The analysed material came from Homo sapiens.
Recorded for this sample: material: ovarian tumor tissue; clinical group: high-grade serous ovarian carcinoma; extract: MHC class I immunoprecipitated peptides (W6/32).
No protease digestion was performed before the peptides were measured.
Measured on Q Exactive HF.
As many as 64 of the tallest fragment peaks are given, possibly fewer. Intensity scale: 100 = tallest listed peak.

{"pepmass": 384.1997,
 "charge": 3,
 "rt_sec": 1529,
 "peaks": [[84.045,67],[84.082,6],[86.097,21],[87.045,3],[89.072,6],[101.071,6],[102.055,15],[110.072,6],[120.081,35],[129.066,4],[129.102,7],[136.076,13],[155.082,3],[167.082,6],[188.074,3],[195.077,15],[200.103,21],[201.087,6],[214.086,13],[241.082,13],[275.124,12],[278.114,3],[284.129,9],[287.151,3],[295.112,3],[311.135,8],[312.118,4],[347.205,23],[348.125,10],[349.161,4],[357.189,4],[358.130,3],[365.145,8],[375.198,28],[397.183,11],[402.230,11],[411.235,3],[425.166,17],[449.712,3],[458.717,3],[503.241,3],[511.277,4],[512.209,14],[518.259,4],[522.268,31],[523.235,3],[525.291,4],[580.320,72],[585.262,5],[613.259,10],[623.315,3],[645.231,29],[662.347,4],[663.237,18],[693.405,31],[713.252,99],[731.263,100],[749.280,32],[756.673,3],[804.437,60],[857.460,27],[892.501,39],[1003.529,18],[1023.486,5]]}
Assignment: EEAQIGKRGY
ID confidence: confident, 99%
Competing matches: none in contention
Modified residues: none; Error: -0.5 ppm; Explained intensity: 37%; Backbone bonds with an ion: 5 of 9; Neutral mass: 1149.577 Da; Order taken from the database: G6-Y10
Marked peaks:
ion	m/z
imm(E-H2O)	84.045
imm(K-NH3)	84.082
imm(L/I)	86.097
imm(Q)	101.071
a_1	102.055
imm(Y)	136.076
b_2-H2O	241.082
b_3-H2O	312.118
y_6++	347.205
y_7++	411.235
y_9++	511.277
y_5	580.320
y_6	693.405
y_7-NH3	804.437
y_8	892.501
y_9-H2O	1003.529